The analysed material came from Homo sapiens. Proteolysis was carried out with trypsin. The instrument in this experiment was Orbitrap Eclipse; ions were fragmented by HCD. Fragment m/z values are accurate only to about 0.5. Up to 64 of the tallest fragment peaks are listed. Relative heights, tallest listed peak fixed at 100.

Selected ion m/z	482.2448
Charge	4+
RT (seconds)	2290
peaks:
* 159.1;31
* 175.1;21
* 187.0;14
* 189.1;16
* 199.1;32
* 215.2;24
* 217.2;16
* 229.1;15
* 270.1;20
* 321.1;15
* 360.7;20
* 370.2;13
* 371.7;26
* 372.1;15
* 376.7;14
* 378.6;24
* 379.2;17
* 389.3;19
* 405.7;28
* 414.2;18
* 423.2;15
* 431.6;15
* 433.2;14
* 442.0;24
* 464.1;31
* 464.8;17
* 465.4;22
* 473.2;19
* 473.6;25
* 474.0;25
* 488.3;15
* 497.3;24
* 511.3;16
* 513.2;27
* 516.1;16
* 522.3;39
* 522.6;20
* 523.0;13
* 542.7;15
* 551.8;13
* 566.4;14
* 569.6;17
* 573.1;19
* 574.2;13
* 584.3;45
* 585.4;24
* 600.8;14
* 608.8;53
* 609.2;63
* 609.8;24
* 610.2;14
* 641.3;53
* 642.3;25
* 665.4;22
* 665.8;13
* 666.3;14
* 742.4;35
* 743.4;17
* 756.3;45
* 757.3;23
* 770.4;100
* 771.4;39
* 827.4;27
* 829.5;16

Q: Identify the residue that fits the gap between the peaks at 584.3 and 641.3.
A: A difference of 57.0 is observed; it matches glycine (G), residue mass 57.0.

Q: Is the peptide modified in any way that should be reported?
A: None.

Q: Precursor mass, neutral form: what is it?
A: Subtract 1.00728 from the m/z and multiply the result by 4: 1924.950 Da.

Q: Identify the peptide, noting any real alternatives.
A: VLRGASWIDTADGSANHR - confident, 99%

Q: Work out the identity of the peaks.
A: immonium W 159.1, y1 175.1, y9 2+ 464.8, y4 or b5 497.3, y10 2+ 522.3, y5 584.3, y6 641.3, y6 isotope 642.3, y7 756.3, y7 isotope 757.3, b7 770.4, b7 isotope 771.4, y8 827.4